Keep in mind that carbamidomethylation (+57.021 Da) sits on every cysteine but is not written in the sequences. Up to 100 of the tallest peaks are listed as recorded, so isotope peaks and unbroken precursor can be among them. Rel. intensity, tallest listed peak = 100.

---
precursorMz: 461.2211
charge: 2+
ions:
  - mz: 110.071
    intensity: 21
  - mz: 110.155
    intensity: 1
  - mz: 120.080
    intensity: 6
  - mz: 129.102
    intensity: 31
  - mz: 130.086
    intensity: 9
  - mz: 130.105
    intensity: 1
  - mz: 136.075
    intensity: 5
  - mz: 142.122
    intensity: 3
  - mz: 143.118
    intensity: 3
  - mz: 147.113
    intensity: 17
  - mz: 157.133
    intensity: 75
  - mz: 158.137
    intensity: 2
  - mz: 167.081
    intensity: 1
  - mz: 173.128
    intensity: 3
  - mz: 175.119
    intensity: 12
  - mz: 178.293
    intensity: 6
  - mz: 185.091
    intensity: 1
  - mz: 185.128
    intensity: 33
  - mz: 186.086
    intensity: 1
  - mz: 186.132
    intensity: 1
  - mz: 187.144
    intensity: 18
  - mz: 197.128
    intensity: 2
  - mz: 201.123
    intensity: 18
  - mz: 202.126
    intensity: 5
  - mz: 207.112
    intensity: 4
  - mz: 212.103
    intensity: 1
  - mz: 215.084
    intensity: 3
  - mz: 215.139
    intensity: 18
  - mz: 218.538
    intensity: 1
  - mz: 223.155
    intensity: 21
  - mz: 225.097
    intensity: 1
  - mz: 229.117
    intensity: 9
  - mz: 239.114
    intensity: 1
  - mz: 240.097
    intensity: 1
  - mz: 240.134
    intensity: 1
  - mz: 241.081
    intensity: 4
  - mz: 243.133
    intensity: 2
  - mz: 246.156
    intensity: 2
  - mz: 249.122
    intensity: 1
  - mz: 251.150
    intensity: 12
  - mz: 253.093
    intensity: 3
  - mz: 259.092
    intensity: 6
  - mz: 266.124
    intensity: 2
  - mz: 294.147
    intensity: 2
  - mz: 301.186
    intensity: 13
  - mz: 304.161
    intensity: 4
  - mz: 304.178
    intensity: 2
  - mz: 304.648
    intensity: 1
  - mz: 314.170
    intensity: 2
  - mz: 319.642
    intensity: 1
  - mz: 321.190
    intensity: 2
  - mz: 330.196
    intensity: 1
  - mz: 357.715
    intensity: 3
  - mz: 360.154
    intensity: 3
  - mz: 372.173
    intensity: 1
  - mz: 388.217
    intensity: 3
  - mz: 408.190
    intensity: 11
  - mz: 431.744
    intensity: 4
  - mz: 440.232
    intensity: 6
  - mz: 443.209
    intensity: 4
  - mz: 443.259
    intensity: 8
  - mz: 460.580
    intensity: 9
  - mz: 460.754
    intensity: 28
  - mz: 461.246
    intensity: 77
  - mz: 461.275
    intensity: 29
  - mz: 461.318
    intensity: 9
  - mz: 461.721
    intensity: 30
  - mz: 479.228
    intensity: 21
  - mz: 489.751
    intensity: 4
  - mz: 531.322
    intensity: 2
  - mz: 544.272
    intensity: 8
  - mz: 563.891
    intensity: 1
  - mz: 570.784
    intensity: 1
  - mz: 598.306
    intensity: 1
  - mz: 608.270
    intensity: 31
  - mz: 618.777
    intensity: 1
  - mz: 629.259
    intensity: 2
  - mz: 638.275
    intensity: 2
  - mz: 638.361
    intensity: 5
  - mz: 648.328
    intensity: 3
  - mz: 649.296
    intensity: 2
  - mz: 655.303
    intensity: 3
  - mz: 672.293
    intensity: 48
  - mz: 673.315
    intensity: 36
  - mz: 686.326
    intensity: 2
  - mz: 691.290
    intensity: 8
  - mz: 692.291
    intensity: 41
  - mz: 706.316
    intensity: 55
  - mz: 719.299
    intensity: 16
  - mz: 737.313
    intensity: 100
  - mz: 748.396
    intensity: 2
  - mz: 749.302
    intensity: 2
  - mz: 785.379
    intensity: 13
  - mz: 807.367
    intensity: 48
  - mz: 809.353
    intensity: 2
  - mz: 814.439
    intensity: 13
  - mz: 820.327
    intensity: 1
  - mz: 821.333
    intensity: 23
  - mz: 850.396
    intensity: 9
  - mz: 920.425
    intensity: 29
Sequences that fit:
  ALEEANM(+15.99)K (99%)
Mods: oxidation on M7
Molecular formula: C37H64N10O15S
Calculated monoisotopic mass: 920.4273 Da
Backbone bonds with an ion: 7 of 7
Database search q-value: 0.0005
Order not shown by the fragments: none
Fragment ions: 129.102 (y1-18) | 130.086 (y1-17) | 130.105 (y1-18 iso1) | 147.113 (y1) | 157.133 (a2) | 158.137 (a2 iso1) | 185.128 (b2) | 186.132 (b2 iso1) | 294.147 (y2) | 314.170 (b3) | 360.154 (y6-18^2) | 372.173 (int LEE) | 408.190 (y3) | 443.209 (b4) | 479.228 (y4) | 544.272 (y5-64) | 608.270 (y5) | 673.315 (y6-64) | 719.299 (y6-18) | 737.313 (y6) | 850.396 (y7)

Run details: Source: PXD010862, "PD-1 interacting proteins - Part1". The sample is from Mus musculus. Conditions of this sample: material: CD4+ effector T cells; extract: Strep-Tactin affinity purification of PD-1 complexes. The proteins had been digested by trypsin. Instrument: Orbitrap Fusion Lumos. Charge deconvolution was applied to those fragments whose charge was readable.